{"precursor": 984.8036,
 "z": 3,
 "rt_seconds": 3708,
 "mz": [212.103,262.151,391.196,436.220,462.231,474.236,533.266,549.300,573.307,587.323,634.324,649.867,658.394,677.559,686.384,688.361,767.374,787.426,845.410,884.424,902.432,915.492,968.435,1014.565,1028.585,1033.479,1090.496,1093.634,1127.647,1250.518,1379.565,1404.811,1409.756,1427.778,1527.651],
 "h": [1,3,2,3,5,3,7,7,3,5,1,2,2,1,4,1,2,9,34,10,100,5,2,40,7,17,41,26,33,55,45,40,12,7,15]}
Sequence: VPGYGVITNIINGQFEC[+57.0215]GMGPNTAAESR [confident, 99%]
Precursor mass error: -0.5 ppm | Matched intensity: 78% | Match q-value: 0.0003 | Precursor neutral mass: 2951.389 Da | Residues the ladder does not order: V1-G5, N9-I10, N12-F15, P21-N22, S27-R28
Matched peaks: 262.151 -> y2 | 391.196 -> y3 | 462.231 -> y4 | 533.266 -> y5 | 634.324 -> y6 | 845.410 -> y8 | 902.432 -> y9 | 1033.479 -> y10 | 1090.496 -> y11 | 1250.518 -> y12 | 1379.565 -> y13 | 474.236 -> b5 | 573.307 -> b6 | 686.384 -> b7 | 787.426 -> b8 | 1014.565 -> b10 | 1127.647 -> b11 | 884.424 -> y9-H2O | 1409.756 -> b14-NH3 | 658.394 -> a7 | 212.103 -> PN internal

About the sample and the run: enzyme=trypsin. Run on Q Exactive.